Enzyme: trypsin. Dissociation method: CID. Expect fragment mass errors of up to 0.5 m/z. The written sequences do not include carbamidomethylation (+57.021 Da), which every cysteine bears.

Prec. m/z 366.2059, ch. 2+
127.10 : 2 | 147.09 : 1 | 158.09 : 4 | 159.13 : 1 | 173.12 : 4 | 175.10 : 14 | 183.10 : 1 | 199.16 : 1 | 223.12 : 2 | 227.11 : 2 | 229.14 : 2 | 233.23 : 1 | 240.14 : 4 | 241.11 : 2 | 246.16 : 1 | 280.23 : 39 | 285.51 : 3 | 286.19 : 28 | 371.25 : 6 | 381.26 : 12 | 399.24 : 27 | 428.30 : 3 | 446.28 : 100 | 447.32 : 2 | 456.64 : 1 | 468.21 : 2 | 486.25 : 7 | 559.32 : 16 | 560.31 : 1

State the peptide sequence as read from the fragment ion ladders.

The 2+ precursor at m/z 366.2059 corresponds to a neutral mass of 730.397 Da.

Take water plus a proton (19.018) as the start and read the y series from the C-terminus:
y1 175.10: +156.08 = R
y2 246.16: +71.06 = A
y4 446.28: +200.12 = perhaps A + E, or L/I + S, or T + V (order unknown)
y5 559.32: +113.04 = L/I
Subtracting the last y ion from MH+: 172.08 = perhaps A + T, or D + G (order unknown)

b ladder, starting at 1.007 for a proton, read from the N-terminus:
b2 173.12: +172.11 = perhaps A + T, or D + G (order unknown)
b3 286.19: +113.07 = L/I
b4 399.24: +113.05 = L/I
b5 486.25: +87.01 = S
MH+ - H2O - last b ion: 227.14 = perhaps A + R, or K/Q + V, or L/I + N (order unknown)

Reading, N- to C-terminus: [172.11 Da]LLSAR (unresolved stretches are given as masses). L = Leu or Ile.

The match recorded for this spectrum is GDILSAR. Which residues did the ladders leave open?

The gap of 172.11 is GD, calculated 172.048.
Whole peptide: calculated 730.397 Da, measured 730.397.

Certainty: 0.99
Peaks accounted for: y4 = 446.28, y5^2 = 280.23, b3 = 286.19, b4 = 399.24, y5 = 559.32, y1 = 175.10, b4-H2O = 381.26, b5 = 486.25, a4 = 371.25, y1-NH3 = 158.09, b2 = 173.12, y4-H2O = 428.30, y2-NH3 = 229.14, y4 iso1 = 447.32, y2 = 246.16, y5 iso1 = 560.31